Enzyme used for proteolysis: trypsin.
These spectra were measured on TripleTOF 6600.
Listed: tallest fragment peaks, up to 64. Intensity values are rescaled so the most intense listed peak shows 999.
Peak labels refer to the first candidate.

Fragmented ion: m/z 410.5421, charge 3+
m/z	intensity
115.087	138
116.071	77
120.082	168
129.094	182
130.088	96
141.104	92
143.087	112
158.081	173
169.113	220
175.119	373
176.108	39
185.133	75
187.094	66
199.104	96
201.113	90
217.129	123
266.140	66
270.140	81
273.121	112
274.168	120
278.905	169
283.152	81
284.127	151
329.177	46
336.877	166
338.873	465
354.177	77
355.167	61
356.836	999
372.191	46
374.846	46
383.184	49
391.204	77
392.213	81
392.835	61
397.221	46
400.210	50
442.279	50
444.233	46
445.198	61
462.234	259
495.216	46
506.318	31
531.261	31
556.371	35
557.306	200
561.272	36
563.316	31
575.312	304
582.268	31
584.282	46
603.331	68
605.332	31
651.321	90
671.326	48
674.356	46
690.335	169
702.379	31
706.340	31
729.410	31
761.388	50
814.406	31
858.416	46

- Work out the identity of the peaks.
  y1 +R	175.119
y4 +ATD	462.234
y5 +L	575.312
y6 +D	690.335
y7 +A	761.388
y8 +P	858.416
b5	372.191
y2-NH3	273.121
y3-H2O²⁺	187.094
y4-NH3	445.198
y5-H2O	557.306
b5-H2O	354.177
a2	115.087
internal PAD	284.127

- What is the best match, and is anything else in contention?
  1. AAAGTPADLATDR | 99%

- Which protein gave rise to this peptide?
  Alpha-1,4 glucan phosphorylase (Cgl1308, Q8NQW4), residues 32 to 44.

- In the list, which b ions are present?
  b5.

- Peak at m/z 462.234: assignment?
  m/z 462.234 represents y4, namely the last 4 residues (ATDR), charge 1+.